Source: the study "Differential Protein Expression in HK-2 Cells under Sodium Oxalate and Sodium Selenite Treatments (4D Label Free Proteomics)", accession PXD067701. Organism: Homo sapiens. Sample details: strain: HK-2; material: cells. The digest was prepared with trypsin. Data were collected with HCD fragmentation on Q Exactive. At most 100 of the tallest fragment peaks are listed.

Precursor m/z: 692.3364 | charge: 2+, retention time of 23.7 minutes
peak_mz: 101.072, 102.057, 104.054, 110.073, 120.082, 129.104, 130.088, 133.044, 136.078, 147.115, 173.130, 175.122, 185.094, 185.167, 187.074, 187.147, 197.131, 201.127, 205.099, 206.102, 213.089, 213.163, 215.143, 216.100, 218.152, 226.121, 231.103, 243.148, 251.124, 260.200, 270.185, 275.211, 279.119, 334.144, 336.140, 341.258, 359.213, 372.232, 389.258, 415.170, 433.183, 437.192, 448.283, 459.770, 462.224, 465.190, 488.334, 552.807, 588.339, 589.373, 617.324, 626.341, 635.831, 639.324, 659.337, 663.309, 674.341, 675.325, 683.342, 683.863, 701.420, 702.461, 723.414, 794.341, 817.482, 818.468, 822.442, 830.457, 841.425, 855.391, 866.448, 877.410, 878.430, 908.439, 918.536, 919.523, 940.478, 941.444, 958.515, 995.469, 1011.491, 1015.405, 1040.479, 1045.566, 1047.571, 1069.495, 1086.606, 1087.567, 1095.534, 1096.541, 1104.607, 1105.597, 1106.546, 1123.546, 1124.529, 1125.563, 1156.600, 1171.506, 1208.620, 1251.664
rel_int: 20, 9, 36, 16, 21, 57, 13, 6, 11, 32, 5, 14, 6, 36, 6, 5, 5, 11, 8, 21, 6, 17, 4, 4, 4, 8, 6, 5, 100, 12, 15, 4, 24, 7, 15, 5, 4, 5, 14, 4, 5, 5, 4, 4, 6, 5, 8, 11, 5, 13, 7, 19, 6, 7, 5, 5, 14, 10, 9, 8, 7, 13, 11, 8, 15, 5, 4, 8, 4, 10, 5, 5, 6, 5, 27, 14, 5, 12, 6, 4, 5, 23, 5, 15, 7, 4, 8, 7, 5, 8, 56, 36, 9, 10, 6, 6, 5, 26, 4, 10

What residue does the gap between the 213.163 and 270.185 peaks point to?
Observed difference: 57.022. Matching residue: glycine (G). Residue mass: 57.021.

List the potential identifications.
LVGVC[+57.0215]YTEDEAK
Estimated probability: 99%

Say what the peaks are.
E immonium at 102.057, y1-H2O at 129.104, y1-NH3 at 130.088, C(cam) immonium at 133.044, Y immonium at 136.078, y1 at 147.115, a2 at 185.167, y2-NH3 at 201.127, b2 at 213.163, y2 at 218.152, b3 at 270.185, y4 at 462.224, b6-H2O at 674.341, y8 at 1015.405, y10 at 1171.506

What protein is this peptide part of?
Cytochrome c1, heme protein, mitochondrial (CYC1, P08574), residues 135 to 146.